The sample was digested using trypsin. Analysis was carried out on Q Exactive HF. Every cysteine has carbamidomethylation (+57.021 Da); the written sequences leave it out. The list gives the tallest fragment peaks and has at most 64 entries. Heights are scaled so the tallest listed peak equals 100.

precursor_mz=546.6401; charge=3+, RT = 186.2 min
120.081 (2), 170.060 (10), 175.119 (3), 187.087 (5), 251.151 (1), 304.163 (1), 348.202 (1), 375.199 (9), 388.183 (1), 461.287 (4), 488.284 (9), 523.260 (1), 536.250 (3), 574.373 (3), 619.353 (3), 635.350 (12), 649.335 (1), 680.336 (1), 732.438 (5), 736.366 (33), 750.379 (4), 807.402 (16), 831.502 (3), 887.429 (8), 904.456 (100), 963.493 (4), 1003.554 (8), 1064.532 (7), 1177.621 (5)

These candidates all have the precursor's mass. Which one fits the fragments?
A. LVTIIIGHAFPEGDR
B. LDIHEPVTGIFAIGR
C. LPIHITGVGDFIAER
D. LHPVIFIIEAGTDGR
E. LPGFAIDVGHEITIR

Answer: C, LPIHITGVGDFIAER.

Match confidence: 99%
Ions assigned:
* 175.119 = y1
* 304.163 = y2
* 375.199 = y3
* 488.284 = y4
* 635.350 = y5
* 750.379 = y6
* 807.402 = y7
* 963.493 = y9
* 1064.532 = y10
* 1177.621 = y11
* 461.287 = b4
* 574.373 = b5
* 732.438 = b7
* 831.502 = b8
* 1003.554 = b10
* 649.335 = y12-17^2
* 348.202 = internal PIH
* 619.353 = internal PIHITG
* 120.081 = immonium F